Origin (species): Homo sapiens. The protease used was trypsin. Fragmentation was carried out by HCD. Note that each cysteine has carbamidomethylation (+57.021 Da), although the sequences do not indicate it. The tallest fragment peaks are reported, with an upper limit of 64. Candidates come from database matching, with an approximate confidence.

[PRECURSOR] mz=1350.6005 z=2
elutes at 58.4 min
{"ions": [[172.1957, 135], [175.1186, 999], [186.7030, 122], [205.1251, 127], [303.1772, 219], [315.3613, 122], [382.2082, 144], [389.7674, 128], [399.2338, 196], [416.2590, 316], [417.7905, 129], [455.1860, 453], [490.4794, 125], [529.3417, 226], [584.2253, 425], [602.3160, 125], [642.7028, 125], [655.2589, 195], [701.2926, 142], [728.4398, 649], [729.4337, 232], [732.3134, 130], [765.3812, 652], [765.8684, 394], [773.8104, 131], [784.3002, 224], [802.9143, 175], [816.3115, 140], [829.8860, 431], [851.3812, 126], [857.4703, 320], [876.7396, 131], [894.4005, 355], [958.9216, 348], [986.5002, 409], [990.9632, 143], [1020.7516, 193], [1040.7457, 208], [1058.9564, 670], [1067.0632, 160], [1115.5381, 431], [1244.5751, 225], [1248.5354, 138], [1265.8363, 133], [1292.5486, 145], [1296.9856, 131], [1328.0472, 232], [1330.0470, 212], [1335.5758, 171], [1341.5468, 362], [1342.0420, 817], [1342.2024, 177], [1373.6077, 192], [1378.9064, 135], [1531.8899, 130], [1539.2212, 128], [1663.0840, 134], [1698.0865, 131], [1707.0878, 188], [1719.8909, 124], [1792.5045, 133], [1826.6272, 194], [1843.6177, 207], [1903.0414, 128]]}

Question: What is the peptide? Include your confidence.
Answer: {"[Gln->pyro-Glu]-QSQQEAEEEEREEEEEAQIIQR": 0.99}

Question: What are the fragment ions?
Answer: y1 at 175.12, y2 at 303.18, y3 at 416.26, y4 at 529.34, y6 at 728.44, y7 at 857.47, y12++ at 765.38, y13++ at 829.89, y15++ at 958.92, b4 at 455.19, b5 at 584.23, b6 at 655.26, b7 at 784.30, y3-NH3 at 399.23

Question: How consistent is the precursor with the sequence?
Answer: By calculation the m/z is 1350.5970, which means an error of +2.6 ppm.